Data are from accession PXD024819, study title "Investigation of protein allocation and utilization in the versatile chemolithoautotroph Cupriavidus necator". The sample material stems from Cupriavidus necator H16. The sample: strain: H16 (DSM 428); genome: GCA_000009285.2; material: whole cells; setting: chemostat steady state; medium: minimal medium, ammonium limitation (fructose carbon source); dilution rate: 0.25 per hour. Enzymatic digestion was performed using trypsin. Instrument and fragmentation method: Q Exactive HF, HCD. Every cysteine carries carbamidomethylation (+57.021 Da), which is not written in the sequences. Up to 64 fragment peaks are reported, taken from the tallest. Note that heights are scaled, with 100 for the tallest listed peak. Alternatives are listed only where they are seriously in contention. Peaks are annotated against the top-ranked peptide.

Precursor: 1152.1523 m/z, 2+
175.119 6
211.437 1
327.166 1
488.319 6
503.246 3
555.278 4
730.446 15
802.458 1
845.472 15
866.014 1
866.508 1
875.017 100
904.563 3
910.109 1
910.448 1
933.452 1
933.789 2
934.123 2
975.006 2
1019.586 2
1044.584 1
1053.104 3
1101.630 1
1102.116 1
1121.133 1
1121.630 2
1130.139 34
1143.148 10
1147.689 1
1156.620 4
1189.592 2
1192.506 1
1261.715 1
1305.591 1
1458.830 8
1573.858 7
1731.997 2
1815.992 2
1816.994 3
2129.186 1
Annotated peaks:
y1 +R	175.119
y4 +LTV	488.319
y6 +LE	730.446
y7 +D	845.472
y10 +PVD	1156.620
y15^2+	875.017
y18^2+ +QID	1053.104
y19^2+ +P	1101.630
b3 +TPQ	327.166
b5 +ID	555.278
b10	1147.689
b13 +PVD	1458.830
b14 +D	1573.858
b16 +LE	1815.992
b19 +LTV	2129.186
y15-NH3	1731.997
y15-H2O^2+	866.014
y15-NH3^2+	866.508
y18-NH3^2+	1044.584
p-H2O^2+	1143.148
b16 isotope	1816.994
Ranking:
  TPQIDPILLRPVDDLELTVR (90%)
Modifications: none; Theoretical neutral mass: 2302.2896 Da; Error: +0.2 ppm; Intensity explained: 75%; Protein: DNA-directed RNA polymerase subunit alpha (rpoA, Q0K645); Protein positions: 244-263; Organism: Cupriavidus necator